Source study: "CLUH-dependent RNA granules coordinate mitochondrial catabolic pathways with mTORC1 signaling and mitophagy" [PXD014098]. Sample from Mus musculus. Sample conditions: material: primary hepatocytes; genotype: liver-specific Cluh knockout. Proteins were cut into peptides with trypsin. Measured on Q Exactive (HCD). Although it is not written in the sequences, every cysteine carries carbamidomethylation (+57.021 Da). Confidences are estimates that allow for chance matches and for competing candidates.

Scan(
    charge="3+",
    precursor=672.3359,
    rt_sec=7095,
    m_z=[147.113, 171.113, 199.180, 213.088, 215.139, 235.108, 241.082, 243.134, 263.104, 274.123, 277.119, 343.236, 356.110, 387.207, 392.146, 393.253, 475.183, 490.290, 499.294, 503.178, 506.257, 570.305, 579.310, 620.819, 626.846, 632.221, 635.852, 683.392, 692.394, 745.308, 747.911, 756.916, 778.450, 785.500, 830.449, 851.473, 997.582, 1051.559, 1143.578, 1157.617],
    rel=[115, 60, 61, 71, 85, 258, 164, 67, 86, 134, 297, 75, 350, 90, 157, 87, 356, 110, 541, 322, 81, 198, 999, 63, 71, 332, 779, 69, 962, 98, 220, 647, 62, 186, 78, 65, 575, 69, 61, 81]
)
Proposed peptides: {"[-17.0265]-QEDFELLCPDGTRKPVK": 0.99}
Mods: cyclisation to pyroglutamate on the N-terminus
Chemical formula: C88H139N23O29S
Monoisotopic mass: 2013.9830 Da
Annotated peaks: {"y1": 147.113, "a2": 213.088, "EL-CO internal": 215.139, "DF-CO internal": 235.108, "b2": 241.082, "EL internal": 243.134, "DF internal": 263.104, "LC internal": 274.123, "FE internal": 277.119, "y3": 343.236, "b3": 356.110, "LLC internal": 387.207, "EDF internal": 392.146, "y7++": 393.253, "a4": 475.183, "y9-H2O++": 490.290, "y9++": 499.294, "b4": 503.178, "y10-H2O++": 570.305, "y10++": 579.310, "y11-H2O++": 626.846, "b5": 632.221, "y11++": 635.852, "y12-H2O++": 683.392, "y12++": 692.394, "b6": 745.308, "y13-H2O++": 747.911, "y13++": 756.916, "y7": 785.500, "y14++": 830.449, "y9": 997.582, "y10": 1157.617}